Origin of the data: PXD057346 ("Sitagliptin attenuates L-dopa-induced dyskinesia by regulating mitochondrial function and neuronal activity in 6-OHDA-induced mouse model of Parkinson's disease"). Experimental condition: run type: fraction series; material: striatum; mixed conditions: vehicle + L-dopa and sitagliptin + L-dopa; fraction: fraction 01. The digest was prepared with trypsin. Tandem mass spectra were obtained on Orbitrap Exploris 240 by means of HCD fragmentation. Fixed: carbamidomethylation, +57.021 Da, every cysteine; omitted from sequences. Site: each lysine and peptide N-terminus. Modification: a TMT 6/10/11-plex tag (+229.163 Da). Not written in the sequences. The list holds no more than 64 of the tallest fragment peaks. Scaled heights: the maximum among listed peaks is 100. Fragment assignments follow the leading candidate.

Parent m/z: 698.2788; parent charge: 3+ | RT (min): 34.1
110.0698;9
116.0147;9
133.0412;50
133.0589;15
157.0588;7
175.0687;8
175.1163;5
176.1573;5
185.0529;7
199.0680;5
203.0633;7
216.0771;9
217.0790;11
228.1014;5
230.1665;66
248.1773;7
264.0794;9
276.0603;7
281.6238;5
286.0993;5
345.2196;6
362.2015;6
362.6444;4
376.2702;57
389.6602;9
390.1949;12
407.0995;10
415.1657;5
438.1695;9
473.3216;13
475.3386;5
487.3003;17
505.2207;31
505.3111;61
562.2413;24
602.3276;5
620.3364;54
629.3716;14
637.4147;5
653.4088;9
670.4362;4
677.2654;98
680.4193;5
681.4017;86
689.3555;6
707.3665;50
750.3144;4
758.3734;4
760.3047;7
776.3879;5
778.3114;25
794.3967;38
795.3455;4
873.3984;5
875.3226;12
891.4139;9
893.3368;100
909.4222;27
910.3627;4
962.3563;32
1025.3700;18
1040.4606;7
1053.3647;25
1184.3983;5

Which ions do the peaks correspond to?
y1 +K at 376.2702, y2 +E at 505.3111, y3 +D at 620.3364, y4 +S at 707.3665, y5 +S at 794.3967, y6 +D at 909.4222, y7 +M at 1040.4606, b1 +C at 390.1949, b2 +D at 505.2207, b3 +G at 562.2413, b4 +D at 677.2654, b5 +T at 778.3114, b6 +D at 893.3368, b7 +C at 1053.3647, b8 +M at 1184.3983, y2-18 at 487.3003, y3-18 at 602.3276, y4-18 at 689.3555, y5-18 at 776.3879, y6-18 at 891.4139, b5-18 at 760.3047, b6-18 at 875.3226, a1 at 362.2015, a5 at 750.3144, a7 at 1025.3700, int. SS-18 at 157.0588, int. SS at 175.0687, int. DS-18 at 185.0529, int. DT-18 at 199.0680, int. DS at 203.0633, int. DT at 217.0790, int. DC at 276.0603, int. DCM at 407.0995, Imm-C(cam) at 133.0412, tag ion at 230.1665

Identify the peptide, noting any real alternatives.
CDGDTDCMDSSDEK
ID confidence: firm, 99%
Next best: none in contention